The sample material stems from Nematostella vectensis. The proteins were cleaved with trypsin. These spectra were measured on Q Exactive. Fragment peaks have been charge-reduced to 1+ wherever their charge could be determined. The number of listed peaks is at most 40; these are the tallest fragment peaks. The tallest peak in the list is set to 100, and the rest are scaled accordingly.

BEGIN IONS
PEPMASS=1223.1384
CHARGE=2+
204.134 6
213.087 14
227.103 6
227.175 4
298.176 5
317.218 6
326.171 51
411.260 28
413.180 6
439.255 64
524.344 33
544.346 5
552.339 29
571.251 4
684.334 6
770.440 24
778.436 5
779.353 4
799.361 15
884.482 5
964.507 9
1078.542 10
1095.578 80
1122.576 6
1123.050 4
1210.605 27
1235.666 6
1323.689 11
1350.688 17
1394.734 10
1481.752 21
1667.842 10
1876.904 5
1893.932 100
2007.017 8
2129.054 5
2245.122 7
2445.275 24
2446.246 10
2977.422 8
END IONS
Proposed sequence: LPDILPEWSAIDPNNPENLLGK [0.99]
Chemical formula: C111H173N27O35
Calculated monoisotopic mass: 2444.2587 Da
Mass error: +1.4 ppm
Bonds covered: 14 of 21
Protein: SGNH hydrolase-type esterase domain-containing protein (NEMVEDRAFT_v1g89791, A7RQB2)
Neutral mass: 2444.262 Da
Order not fixed by the main ion series: L1-D3, P6-E7, P13-N14, P16-E17, N18-L19, G21-K22
Peak annotations:
- 204.134: y2
- 317.218: y3
- 544.346: y5
- 770.440: y7
- 884.482: y8
- 1095.578: y10
- 1210.605: y11
- 1323.689: y12
- 1394.734: y13
- 1481.752: y14
- 1667.842: y15
- 1893.932: y17
- 2007.017: y18
- 326.171: b3
- 439.255: b4
- 552.339: b5
- 778.436: b7
- 964.507: b8
- 1122.576: b10
- 1235.666: b11
- 1350.688: b12
- 2129.054: b19
- 1078.542: y10-NH3
- 1876.904: y17-NH3
- 298.176: a3
- 411.260: a4
- 524.344: a5
- 2445.275: precursor
- 213.087: int PD
- 227.103: int PE
- 227.175: int IL
- 413.180: int PEW
- 571.251: int PEWSA
- 684.334: int PEWSAI